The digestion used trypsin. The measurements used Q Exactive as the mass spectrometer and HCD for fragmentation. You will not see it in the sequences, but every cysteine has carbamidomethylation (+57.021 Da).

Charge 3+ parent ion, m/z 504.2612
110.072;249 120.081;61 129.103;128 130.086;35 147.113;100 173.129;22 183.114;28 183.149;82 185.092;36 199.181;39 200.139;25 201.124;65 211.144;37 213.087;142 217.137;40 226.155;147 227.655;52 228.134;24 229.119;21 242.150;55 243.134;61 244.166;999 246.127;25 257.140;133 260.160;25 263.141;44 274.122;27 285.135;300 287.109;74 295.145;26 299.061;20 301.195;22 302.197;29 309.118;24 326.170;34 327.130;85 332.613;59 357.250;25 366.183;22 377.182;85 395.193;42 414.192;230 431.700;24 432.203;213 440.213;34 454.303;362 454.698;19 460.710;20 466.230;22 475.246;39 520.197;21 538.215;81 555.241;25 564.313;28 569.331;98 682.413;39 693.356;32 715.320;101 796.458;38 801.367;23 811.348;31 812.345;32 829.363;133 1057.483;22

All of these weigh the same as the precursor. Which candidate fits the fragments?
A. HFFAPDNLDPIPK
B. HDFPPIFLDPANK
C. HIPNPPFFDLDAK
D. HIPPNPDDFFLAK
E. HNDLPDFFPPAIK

A

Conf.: 99%
Marked peaks: [(147.113, "y1"), (244.166, "y2"), (357.250, "y3"), (454.303, "y4"), (227.655, "y4++"), (569.331, "y5"), (682.413, "y6"), (796.458, "y7"), (285.135, "b2"), (432.203, "b3"), (715.320, "b6"), (829.363, "b7"), (1057.483, "b9"), (129.103, "y1-H2O"), (130.086, "y1-NH3"), (226.155, "y2-H2O"), (414.192, "b3-H2O"), (811.348, "b7-H2O"), (257.140, "a2"), (801.367, "a7"), (183.149, "internal PI-CO"), (185.092, "internal PD-CO"), (200.139, "internal NL-CO"), (201.124, "internal LD-CO"), (211.144, "internal PI"), (213.087, "internal PD"), (228.134, "internal NL"), (229.119, "internal LD"), (295.145, "internal FF"), (326.170, "internal LDP"), (327.130, "internal PDN"), (366.183, "internal FFA"), (440.213, "internal PDNL"), (555.241, "internal PDNLD"), (110.072, "immonium H"), (120.081, "immonium F"), (812.345, "b7-H2O iso1")]